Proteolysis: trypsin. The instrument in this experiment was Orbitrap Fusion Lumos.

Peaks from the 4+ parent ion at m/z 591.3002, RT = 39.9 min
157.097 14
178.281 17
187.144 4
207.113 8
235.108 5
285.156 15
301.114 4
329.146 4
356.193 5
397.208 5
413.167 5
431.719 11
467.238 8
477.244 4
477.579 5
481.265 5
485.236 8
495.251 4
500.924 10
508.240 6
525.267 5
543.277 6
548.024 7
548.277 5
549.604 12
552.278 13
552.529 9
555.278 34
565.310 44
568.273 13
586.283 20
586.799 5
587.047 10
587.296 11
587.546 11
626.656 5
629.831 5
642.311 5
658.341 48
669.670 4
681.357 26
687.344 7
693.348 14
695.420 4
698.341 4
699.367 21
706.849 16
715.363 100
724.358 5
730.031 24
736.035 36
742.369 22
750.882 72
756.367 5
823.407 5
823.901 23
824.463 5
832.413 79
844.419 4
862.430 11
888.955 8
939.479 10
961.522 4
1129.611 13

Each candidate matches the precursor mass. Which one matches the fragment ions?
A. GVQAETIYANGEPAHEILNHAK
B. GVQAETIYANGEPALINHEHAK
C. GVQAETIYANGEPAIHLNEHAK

Answer A: GVQAETIYANGEPAHEILNHAK.

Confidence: almost certain
Peak identities: 715.363 = y13^2+ | 832.413 = y15^2+ | 750.882 = y14^2+ | 658.341 = y12^2+ | 565.310 = y10^2+ | 736.035 = y20^3+ | 555.278 = y15^3+ | 681.357 = b7-H2O | 823.901 = y15-NH3^2+ | 742.369 = y14-NH3^2+ | 699.367 = b7 | 586.283 = b6 | 706.849 = y13-NH3^2+ | 285.156 = b3 | 157.097 = b2 | 693.348 = y19^3+ | 552.278 = y20^4+ | 568.273 = b6-H2O | 1129.611 = y10 | 862.430 = b8 | 587.546 = prec-NH3^4+ 13C2 | 587.296 = prec-NH3^4+ 13C | 587.047 = prec-NH3^4+ | 939.479 = y17^2+ | 500.924 = y14^3+ | 552.529 = y20^4+ 13C | 888.955 = y16^2+ | 485.236 = b5 | 207.113 = YA-CO internal | 626.656 = y17^3+ | 356.193 = b4 | 586.799 = prec-H2O^4+ | 481.265 = y8^2+ | 235.108 = YA internal | 477.579 = y13^3+ 13C | 629.831 = y11^2+ | 823.407 = y15-H2O^2+ | 824.463 = y7 | 329.146 = QAE internal | 301.114 = NGE internal | 695.420 = y6 | 477.244 = y13^3+ | 669.670 = y18^3+ | 844.419 = b8-H2O | 961.522 = y8